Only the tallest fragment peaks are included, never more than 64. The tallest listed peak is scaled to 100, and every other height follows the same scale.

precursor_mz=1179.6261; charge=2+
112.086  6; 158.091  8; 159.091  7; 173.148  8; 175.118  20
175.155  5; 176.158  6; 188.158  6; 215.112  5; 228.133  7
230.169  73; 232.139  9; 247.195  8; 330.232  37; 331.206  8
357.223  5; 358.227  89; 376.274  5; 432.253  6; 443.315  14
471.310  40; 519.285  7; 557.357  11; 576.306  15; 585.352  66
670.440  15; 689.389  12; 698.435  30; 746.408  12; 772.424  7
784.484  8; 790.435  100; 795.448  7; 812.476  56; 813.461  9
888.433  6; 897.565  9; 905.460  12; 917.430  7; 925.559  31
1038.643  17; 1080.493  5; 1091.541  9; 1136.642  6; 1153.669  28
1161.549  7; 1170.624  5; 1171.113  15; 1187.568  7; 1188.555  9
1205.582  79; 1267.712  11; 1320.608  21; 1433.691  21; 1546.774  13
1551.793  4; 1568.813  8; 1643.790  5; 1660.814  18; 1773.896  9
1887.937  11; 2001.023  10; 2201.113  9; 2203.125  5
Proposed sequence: (tmt)-QLNLNLLDNWDTLGSTVGR
Posterior probability: 99%
Modified residues: a TMT 6/10/11-plex tag on the N-terminus | Intensity explained: 92% | Bond coverage: 18 of 18 | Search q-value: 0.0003 | Order not fixed by the main ion series: none
Matched peaks:
112.086 imm R-NH3
158.091 y1-NH3
159.091 imm W
175.118 y1
215.112 y2-NH3
228.133 internal-LN
230.169 cleaved tag
232.139 y2
330.232 a1
331.206 y3
358.227 b1
432.253 y4
443.315 a2
471.310 b2
519.285 y5
557.357 a3
576.306 y6
585.352 b3
670.440 a4
689.389 y7
698.435 b4
772.424 y8-H2O
784.484 a5
790.435 y8
795.448 b5-NH3
812.476 b5
888.433 y9-NH3
897.565 a6
905.460 y9
925.559 b6
1038.643 b7
1091.541 y10
1136.642 b8-NH3
1153.669 b8
1170.624 precursor-H2O^2
1171.113 precursor-NH3^2
1187.568 y11-H2O
1188.555 y11-NH3
1205.582 y11
1267.712 b9
1320.608 y12
1433.691 y13
1546.774 y14
1551.793 b11-NH3
1568.813 b11
1643.790 y15-NH3
1660.814 y15
1773.896 y16
1887.937 y17
2001.023 y18

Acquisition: enzyme=trypsin. The fragmentation method was HCD.